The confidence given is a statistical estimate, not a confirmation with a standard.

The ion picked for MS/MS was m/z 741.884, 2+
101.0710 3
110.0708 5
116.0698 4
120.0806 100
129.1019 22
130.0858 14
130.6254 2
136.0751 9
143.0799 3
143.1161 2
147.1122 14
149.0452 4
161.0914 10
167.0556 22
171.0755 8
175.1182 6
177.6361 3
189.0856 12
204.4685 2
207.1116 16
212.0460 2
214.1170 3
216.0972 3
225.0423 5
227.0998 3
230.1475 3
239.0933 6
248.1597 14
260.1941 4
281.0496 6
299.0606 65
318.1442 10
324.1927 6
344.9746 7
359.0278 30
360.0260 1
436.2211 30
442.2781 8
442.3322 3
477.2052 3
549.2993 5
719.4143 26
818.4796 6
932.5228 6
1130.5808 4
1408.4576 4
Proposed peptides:
* TSFSQNVGLIGMTK | 99%
Chemical formula: C64H107N17O21S; Calculated mass: 1481.7548 Da; Share of listed intensity explained: 56%; Observed mass: 1481.753 Da; Peptide ends: one end was not made by the enzyme
Peaks accounted for: 147.1122 is y1, 248.1597 is y2, 436.2211 is y4, 549.2993 is y5, 719.4143 is y7, 818.4796 is y8, 932.5228 is y9, 189.0856 is b2, 129.1019 is y1-H2O, 130.0858 is y1-NH3, 230.1475 is y2-H2O, 1130.5808 is y11-NH3, 171.0755 is b2-H2O, 318.1442 is b3-H2O, 161.0914 is a2, 214.1170 is int NV, 216.0972 is int SQ, 477.2052 is int FSQN, 101.0710 is imm Q, 120.0806 is imm F

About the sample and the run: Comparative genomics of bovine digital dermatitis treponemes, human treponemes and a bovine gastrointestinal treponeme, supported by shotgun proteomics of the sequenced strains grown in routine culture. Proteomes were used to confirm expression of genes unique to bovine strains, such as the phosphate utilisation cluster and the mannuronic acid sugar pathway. Sample conditions: material: cell pellet. Protease used: trypsin. Source instrument: Q Exactive.